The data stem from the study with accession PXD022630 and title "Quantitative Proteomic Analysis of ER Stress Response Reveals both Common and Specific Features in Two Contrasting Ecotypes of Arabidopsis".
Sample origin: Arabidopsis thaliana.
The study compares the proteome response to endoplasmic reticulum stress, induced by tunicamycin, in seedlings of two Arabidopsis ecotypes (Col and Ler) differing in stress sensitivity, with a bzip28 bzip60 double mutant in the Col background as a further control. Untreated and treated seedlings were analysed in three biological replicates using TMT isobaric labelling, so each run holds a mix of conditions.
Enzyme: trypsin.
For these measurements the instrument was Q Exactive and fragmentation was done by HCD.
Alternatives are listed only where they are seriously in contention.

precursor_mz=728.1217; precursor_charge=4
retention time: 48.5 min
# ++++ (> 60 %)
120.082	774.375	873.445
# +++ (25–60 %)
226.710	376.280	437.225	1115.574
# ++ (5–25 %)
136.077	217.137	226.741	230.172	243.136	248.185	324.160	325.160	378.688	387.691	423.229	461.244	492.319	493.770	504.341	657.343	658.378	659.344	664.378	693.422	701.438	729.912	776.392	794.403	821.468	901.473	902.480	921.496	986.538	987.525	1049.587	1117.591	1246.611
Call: [TMT6plex]-SPNEPFPPEWGVGAFFGAEC[Carbamidomethyl]QK[TMT6plex], probability 90%
Modifications: a TMT 6/10/11-plex tag on the N-terminus, carbamidomethylation on C20 and a TMT 6/10/11-plex tag on K22; Elemental formula: C129[13C]8H195N29[15N]2O37S; Precursor error: +10.9 ppm; Bond coverage: 6 of 21; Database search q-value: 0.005; Observed mass: 2908.458 Da; Residues whose order the peaks leave open: S1-E4, P5-F6, P7-F16, G17-E19
Labelled peaks: y1 376.28 | y2 504.34 | y3 664.38 | y6++ 461.24 | b4 657.34 | b6 901.47 | y4-NH3 776.39 | int PPE 324.16 | imm. F 120.08 | cleaved tag 230.17 | b6 iso1 902.48